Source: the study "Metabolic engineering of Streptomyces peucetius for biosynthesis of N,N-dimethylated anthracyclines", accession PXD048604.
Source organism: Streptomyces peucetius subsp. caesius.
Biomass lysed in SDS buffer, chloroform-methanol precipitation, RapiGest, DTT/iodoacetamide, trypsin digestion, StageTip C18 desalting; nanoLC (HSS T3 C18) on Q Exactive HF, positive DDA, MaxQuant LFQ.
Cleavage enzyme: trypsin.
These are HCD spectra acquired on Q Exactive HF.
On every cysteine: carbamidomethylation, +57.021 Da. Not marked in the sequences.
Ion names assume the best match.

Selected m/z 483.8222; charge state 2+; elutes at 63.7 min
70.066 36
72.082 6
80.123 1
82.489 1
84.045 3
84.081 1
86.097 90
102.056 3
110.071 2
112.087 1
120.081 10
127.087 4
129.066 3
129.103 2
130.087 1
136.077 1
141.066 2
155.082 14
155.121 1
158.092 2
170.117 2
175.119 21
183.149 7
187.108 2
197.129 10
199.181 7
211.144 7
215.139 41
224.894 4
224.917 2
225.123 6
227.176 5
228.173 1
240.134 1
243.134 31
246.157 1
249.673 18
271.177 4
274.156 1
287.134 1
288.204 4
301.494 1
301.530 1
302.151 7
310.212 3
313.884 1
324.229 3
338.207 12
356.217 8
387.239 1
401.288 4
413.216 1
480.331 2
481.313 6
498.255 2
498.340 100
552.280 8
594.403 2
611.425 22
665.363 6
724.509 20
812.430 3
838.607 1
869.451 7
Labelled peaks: y4 (498.340); L/I immonium (86.097); a2 (215.139); P immonium (70.066); b2 (243.134); y5 (611.425); y1 (175.119); y6 (724.509); y4²⁺ (249.673); b3-H2O (338.207); b3 (356.217); int LP-CO (183.149); int LP (211.144); int LL-CO (199.181); b2-H2O (225.123); y4-NH3 (481.313); int LL (227.176); y2 (288.204); y3 (401.288); y2-NH3 (271.177); a1 (102.056); E-H2O immonium (84.045); int LLP (324.229); y1-NH3 (158.092); y4-H2O (480.331); y5-NH3 (594.403); R-NH3 immonium (112.087)
ID: ELLLPILR
Confidence in the match: strong
Modified residues: none
Explained intensity: 80%
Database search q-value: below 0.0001
Measured neutral mass: 965.630 Da
Order not fixed by the main ion series: E1-L2